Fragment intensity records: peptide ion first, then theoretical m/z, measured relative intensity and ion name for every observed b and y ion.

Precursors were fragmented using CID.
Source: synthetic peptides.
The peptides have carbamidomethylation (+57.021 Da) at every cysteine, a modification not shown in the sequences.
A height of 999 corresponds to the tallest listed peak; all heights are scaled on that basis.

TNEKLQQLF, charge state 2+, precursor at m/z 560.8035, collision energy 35
(166.09, 40) (y(1))
(216.10, 50) (b(2))
(279.17, 140) (y(2))
(293.66, 20) (b(5)++)
(345.14, 60) (b(3))
(388.74, 70) (y(6)++)
(407.23, 100) (y(3))
(421.72, 240) (b(7)++)
(453.26, 20) (y(7)++)
(473.24, 110) (b(4))
(478.26, 999) (b(8)++)
(510.28, 100) (y(8)++)
(535.29, 140) (y(4))
(586.32, 110) (b(5))
(648.37, 40) (y(5))
(714.38, 220) (b(6))
(776.47, 90) (y(6))
(842.44, 350) (b(7))
(905.51, 120) (y(7))
(955.52, 150) (b(8))

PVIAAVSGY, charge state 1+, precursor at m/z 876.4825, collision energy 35
(310.21, 110) (b(3))
(326.13, 30) (y(3))
(381.25, 170) (b(4))
(425.20, 30) (y(4))
(452.29, 599) (b(5))
(496.24, 80) (y(5))
(551.36, 999) (b(6))
(567.28, 140) (y(6))
(638.39, 689) (b(7))
(680.36, 110) (y(7))
(695.41, 509) (b(8))

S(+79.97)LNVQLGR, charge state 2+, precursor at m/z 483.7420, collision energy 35
(175.12, 70) (y(1))
(232.14, 559) (y(2))
(281.09, 200) (b(2))
(343.70, 90) (y(6)++)
(345.22, 579) (y(3))
(395.13, 300) (b(3))
(400.24, 10) (y(7)++)
(473.28, 999) (y(4))
(494.20, 330) (b(4))
(572.35, 509) (y(5))
(622.26, 280) (b(5))
(686.39, 450) (y(6))
(735.34, 210) (b(6))
(792.37, 40) (b(7))

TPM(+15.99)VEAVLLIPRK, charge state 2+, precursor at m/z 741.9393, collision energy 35
(303.21, 55) (y(2))
(346.14, 55) (b(3))
(370.26, 55) (y(6)++)
(400.27, 611) (y(3))
(445.21, 83) (b(4))
(455.32, 83) (y(8)++)
(513.35, 999) (y(4))
(569.37, 250) (y(10)++)
(574.25, 139) (b(5))
(626.43, 555) (y(5))
(642.89, 416) (y(11)++)
(645.29, 278) (b(6))
(668.89, 222) (b(12)++)
(691.42, 361) (y(12)++)
(744.36, 28) (b(7))
(838.59, 305) (y(7))
(857.44, 222) (b(8))
(909.62, 389) (y(8))
(970.53, 389) (b(9))
(1038.67, 500) (y(9))
(1083.61, 278) (b(10))
(1137.74, 194) (y(10))
(1284.77, 83) (y(11))
(1336.77, 139) (b(12))

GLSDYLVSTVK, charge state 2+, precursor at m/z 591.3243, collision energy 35
(171.11, 40) (b(2))
(246.18, 30) (y(2))
(258.14, 50) (b(3))
(347.23, 280) (y(3))
(373.17, 80) (b(4))
(405.24, 10) (y(7)++)
(434.26, 999) (y(4))
(506.27, 130) (y(9)++)
(533.33, 400) (y(5))
(536.24, 220) (b(5))
(562.81, 50) (y(10)++)
(646.41, 330) (y(6))
(649.32, 270) (b(6))
(748.39, 729) (b(7))
(809.48, 190) (y(7))
(835.42, 300) (b(8))
(924.50, 150) (y(8))
(936.47, 40) (b(9))
(1011.54, 829) (y(9))
(1035.54, 80) (b(10))

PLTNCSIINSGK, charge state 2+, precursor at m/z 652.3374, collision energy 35
(204.13, 50) (y(2))
(211.14, 125) (b(2))
(291.17, 125) (y(3))
(312.19, 100) (b(3))
(405.21, 325) (y(4))
(426.23, 100) (b(4))
(439.72, 25) (y(8)++)
(496.75, 25) (y(9)++)
(518.29, 350) (y(5))
(547.27, 125) (y(10)++)
(586.27, 225) (b(5))
(603.81, 75) (y(11)++)
(631.38, 225) (y(6))
(673.30, 25) (b(6))
(718.41, 375) (y(7))
(786.38, 100) (b(7))
(878.44, 325) (y(8))
(899.47, 150) (b(8))
(992.48, 400) (y(9))
(1013.51, 50) (b(9))
(1093.53, 999) (y(10))
(1100.54, 25) (b(10))
(1157.56, 50) (b(11))
(1206.61, 75) (y(11))

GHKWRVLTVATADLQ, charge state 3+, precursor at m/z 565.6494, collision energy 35
(260.16, 20) (y(2))
(539.32, 20) (b(9)++)
(547.27, 10) (y(5))
(574.84, 30) (b(10)++)
(625.36, 30) (b(11)++)
(660.88, 30) (b(12)++)
(718.39, 160) (b(13)++)
(774.94, 999) (b(14)++)

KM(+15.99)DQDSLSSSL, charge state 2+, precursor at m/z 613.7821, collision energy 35
(219.13, 216) (y(2))
(276.14, 17) (b(2))
(306.17, 133) (y(3))
(391.16, 33) (b(3))
(393.20, 266) (y(4))
(417.69, 17) (b(7)++)
(461.20, 100) (b(8)++)
(504.72, 67) (b(9)++)
(506.28, 100) (y(5))
(519.22, 83) (b(4))
(548.23, 400) (b(10)++)
(593.31, 117) (y(6))
(634.25, 183) (b(5))
(708.34, 100) (y(7))
(721.28, 117) (b(6))
(834.37, 999) (b(7))
(836.40, 67) (y(8))
(921.40, 583) (b(8))
(951.43, 50) (y(9))
(1008.43, 516) (b(9))
(1095.46, 67) (b(10))
(1098.46, 33) (y(10))

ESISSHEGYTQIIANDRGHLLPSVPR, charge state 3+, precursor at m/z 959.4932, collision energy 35
(458.27, 10) (y(4))
(555.32, 90) (y(5))
(566.34, 220) (y(10)++)
(623.85, 50) (y(11)++)
(641.29, 50) (b(6))
(666.81, 20) (b(12)++)
(668.41, 50) (y(6))
(680.88, 50) (y(12)++)
(716.39, 190) (y(13)++)
(770.33, 100) (b(7))
(772.94, 140) (y(14)++)
(781.49, 50) (y(7))
(815.89, 10) (b(15)++)
(827.35, 20) (b(8))
(829.48, 110) (y(15)++)
(873.40, 10) (b(16)++)
(893.51, 120) (y(16)++)
(918.55, 30) (y(8))
(944.03, 190) (y(17)++)
(951.45, 30) (b(17)++)
(975.57, 40) (y(9))
(979.96, 20) (b(18)++)
(990.42, 30) (b(9))
(1025.56, 150) (y(18)++)
(1048.49, 30) (b(19)++)
(1054.07, 999) (y(19)++)
(1091.46, 30) (b(10))
(1105.04, 30) (b(20)++)
(1118.60, 589) (y(20)++)
(1131.67, 20) (y(10))
(1161.58, 40) (b(21)++)
(1187.12, 370) (y(21)++)
(1219.52, 20) (b(11))
(1230.64, 250) (y(22)++)
(1246.70, 20) (y(11))
(1253.62, 20) (b(23)++)
(1274.16, 190) (y(23)++)
(1303.15, 30) (b(24)++)
(1330.70, 30) (y(24)++)
(1332.61, 30) (b(12))
(1360.74, 20) (y(12))
(1445.69, 30) (b(13))
(1745.80, 10) (b(16))

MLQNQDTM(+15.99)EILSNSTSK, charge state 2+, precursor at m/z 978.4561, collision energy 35
(335.19, 50) (y(3))
(373.19, 70) (b(3))
(422.22, 160) (y(4))
(487.23, 70) (b(4))
(536.27, 180) (y(5))
(615.29, 140) (b(5))
(623.30, 949) (y(6))
(730.32, 100) (b(6))
(735.34, 20) (y(13)++)
(736.38, 999) (y(7))
(792.36, 90) (y(14)++)
(831.37, 70) (b(7))
(849.47, 250) (y(8))
(856.39, 529) (y(15)++)
(912.94, 110) (y(16)++)
(1107.44, 120) (b(9))
(1125.55, 150) (y(10))
(1220.53, 380) (b(10))
(1226.59, 380) (y(11))
(1333.61, 360) (b(11))
(1341.62, 420) (y(12))
(1420.64, 70) (b(12))
(1469.68, 130) (y(13))
(1534.69, 70) (b(13))
(1583.72, 270) (y(14))
(1621.72, 40) (b(14))
(1722.77, 30) (b(15))
(1809.80, 10) (b(16))

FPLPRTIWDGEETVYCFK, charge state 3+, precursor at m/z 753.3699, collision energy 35
(245.13, 50) (b(2))
(294.18, 50) (y(2))
(358.21, 80) (b(3))
(409.20, 20) (y(6)++)
(413.25, 40) (b(7)++)
(454.21, 130) (y(3))
(455.27, 40) (b(4))
(473.72, 10) (y(7)++)
(506.29, 20) (b(8)++)
(538.24, 20) (y(8)++)
(563.81, 160) (b(9)++)
(566.75, 10) (y(9)++)
(592.32, 30) (b(10)++)
(611.37, 30) (b(5))
(617.28, 490) (y(4))
(624.27, 20) (y(10)++)
(656.84, 140) (b(11)++)
(712.41, 100) (b(6))
(716.34, 250) (y(5))
(717.31, 140) (y(11)++)
(721.36, 380) (b(12)++)
(771.88, 120) (b(13)++)
(773.85, 20) (y(12)++)
(817.39, 360) (y(6))
(821.42, 160) (b(14)++)
(824.37, 20) (y(13)++)
(825.50, 90) (b(7))
(902.42, 20) (y(14)++)
(902.95, 80) (b(15)++)
(946.43, 260) (y(7))
(950.95, 999) (y(15)++)
(982.96, 30) (b(16)++)
(1007.49, 519) (y(16)++)
(1011.58, 90) (b(8))
(1056.02, 180) (y(17)++)
(1075.48, 50) (y(8))
(1126.60, 70) (b(9))
(1132.50, 180) (y(9))
(1183.63, 30) (b(10))
(1247.52, 70) (y(10))
(1312.67, 30) (b(11))
(1433.60, 10) (y(11))
(1441.71, 10) (b(12))

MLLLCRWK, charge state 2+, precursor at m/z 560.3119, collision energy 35
(245.13, 480) (b(2))
(325.17, 20) (y(4)++)
(333.19, 70) (y(2))
(358.22, 430) (b(3))
(381.71, 50) (y(5)++)
(438.25, 999) (y(6)++)
(471.30, 60) (b(4))
(487.26, 10) (b(7)++)
(489.29, 150) (y(3))
(494.79, 410) (y(7)++)
(631.33, 90) (b(5))
(649.32, 809) (y(4))
(762.41, 899) (y(5))
(787.43, 150) (b(6))
(875.49, 799) (y(6))
(973.51, 160) (b(7))
(988.58, 70) (y(7))